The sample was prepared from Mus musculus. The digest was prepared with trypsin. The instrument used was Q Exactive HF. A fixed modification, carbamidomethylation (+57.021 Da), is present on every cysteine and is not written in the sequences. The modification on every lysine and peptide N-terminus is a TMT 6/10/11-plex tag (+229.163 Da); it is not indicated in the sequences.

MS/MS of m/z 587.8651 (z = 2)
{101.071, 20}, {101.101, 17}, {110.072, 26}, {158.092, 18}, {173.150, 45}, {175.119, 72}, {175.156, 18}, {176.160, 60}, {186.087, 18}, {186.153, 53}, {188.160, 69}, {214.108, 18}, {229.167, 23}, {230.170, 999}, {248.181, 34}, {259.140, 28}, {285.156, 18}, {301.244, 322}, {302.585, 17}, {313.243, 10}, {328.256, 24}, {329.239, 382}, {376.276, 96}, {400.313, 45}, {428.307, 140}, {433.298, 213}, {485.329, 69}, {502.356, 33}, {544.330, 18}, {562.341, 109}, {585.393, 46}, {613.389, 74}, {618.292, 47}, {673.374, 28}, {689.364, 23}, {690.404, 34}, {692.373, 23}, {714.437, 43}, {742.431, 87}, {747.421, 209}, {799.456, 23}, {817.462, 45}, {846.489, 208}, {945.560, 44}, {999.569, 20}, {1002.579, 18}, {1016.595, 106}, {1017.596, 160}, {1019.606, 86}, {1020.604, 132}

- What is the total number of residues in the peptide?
  The peptide is 7 residues long.

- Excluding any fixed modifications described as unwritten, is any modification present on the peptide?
  Modifications to report: none.

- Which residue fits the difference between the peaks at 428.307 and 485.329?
  That is a gap of 57.022, so it matches glycine (G) (residue mass 57.021).

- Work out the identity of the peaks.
  376.276 y1, 433.298 y2, 562.341 y3, 690.404 y4, 747.421 y5, 846.489 y6, 329.239 b1, 428.307 b2, 485.329 b3, 613.389 b4, 742.431 b5, 799.456 b6, 544.330 y3-H2O, 673.374 y4-NH3, 301.244 a1, 400.313 a2, 585.393 a4, 714.437 a5, 158.092 GQ-CO internal, 186.087 GQ internal, 285.156 VGQ internal, 101.071 imm(Q), 230.170 cleaved tag

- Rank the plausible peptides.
  VVGQEGK
Match confidence: very strong, 99%

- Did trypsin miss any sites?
  Zero missed sites.

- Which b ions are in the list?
  b1, b2, b3, b4, b5 and b6.

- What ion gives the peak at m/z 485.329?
  m/z: 485.329 | Ion: b3 | Description: the first 3 residues (VVG), charge 1+

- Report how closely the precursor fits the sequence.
  The calculated m/z is 587.8634, so the error is +2.8 ppm.